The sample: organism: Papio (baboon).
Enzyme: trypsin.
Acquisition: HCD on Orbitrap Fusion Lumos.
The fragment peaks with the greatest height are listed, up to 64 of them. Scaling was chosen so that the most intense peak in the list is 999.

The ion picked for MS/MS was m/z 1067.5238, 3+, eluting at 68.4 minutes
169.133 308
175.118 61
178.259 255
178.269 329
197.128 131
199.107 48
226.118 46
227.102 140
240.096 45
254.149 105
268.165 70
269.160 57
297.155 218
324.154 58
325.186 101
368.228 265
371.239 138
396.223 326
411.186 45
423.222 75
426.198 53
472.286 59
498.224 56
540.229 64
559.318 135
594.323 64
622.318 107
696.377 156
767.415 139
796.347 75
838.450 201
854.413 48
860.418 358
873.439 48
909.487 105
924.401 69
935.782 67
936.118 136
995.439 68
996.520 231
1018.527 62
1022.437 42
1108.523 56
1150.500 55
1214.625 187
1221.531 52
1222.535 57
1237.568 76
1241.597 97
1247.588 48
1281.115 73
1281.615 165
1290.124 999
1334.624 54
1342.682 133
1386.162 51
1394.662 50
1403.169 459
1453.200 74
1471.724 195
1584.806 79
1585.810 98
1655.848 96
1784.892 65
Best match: AGAPVPEPPSEEQQQALEQFASAAAHSTPVR [98%]
PTMs: none | Calculated monoisotopic mass: 3199.5534 Da | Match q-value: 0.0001 | Source protein: Erythrocyte membrane protein band 4.1 like 3 (EPB41L3, A0A2I3LM92) | Observed mass: 3199.550 Da | Order taken from the database: A1-P4, P6-E7, P9-Q15, F20-A21, P29-V30
Assignments: 169.133 int. PV-CO, 175.118 y1, 197.128 int. PV, 199.107 int. TP, 226.118 int. GAP, 227.102 int. PE, 268.165 int. APV, 269.160 a4, 297.155 b4, 324.154 int. PEP, 325.186 int. GAPV, 368.228 a5, 371.239 y3, 396.223 b5, 411.186 int. EPPS, 423.222 int. PVPE, 472.286 y4, 540.229 int. PPSEE, 559.318 y5, 594.323 a7, 622.318 b7, 696.377 y6, 767.415 y7, 838.450 y8, 909.487 y9, 996.520 y10, 1214.625 y12, 1241.597 y23 2+, 1281.115 y24-H2O 2+, 1281.615 y24-NH3 2+, 1290.124 y24 2+, 1342.682 y13, 1394.662 y26-NH3 2+, 1403.169 y26 2+, 1471.724 y14, 1584.806 y15, 1585.810 y15 isotope, 1655.848 y16